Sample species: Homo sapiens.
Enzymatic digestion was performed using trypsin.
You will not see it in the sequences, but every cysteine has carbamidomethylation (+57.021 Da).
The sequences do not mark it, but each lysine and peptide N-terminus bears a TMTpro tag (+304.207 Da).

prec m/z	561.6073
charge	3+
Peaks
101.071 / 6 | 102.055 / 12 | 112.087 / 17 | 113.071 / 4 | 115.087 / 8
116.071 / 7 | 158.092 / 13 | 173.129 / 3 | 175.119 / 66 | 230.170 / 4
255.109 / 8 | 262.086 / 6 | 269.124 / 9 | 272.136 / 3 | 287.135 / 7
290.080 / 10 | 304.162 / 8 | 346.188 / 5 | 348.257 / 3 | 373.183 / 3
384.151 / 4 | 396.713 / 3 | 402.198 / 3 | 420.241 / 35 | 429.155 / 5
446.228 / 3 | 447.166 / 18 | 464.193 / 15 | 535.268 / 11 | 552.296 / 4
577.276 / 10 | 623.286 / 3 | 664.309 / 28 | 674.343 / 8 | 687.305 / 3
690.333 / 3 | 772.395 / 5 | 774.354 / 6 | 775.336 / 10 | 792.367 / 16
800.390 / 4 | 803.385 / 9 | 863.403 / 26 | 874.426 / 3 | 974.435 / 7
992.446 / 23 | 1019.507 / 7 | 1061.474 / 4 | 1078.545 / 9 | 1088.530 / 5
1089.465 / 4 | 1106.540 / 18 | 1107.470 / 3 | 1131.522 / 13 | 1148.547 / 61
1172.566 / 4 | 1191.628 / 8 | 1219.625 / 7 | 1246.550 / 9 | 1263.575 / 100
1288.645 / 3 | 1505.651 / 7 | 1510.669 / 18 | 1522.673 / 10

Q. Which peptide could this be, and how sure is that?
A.
1. DDREAQSICER: 0.99

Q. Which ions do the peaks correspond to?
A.
- imm. Q, 101.071
- imm. E, 102.055
- imm. R-NH3, 112.087
- y1-NH3, 158.092
- y1, 175.119
- internal-CE-CO, 262.086
- internal-DR, 272.136
- y2-NH3, 287.135
- internal-CE, 290.080
- y2, 304.162
- b3++, 346.188
- b4-NH3++, 402.198
- b1, 420.241
- b5++, 446.228
- y3-NH3, 447.166
- y3, 464.193
- b2, 535.268
- y4, 577.276
- y10-H2O++, 623.286
- y5, 664.309
- b3-NH3, 674.343
- b9++, 690.333
- y6-H2O, 774.354
- y6-NH3, 775.336
- y6, 792.367
- b4-NH3, 803.385
- y7, 863.403
- b5-NH3, 874.426
- y8-H2O, 974.435
- y8, 992.446
- b6, 1019.507
- a7, 1078.545
- b7-H2O, 1088.530
- b7, 1106.540
- y9-NH3, 1131.522
- y9, 1148.547
- a8, 1191.628
- b8, 1219.625
- y10-NH3, 1246.550
- y10, 1263.575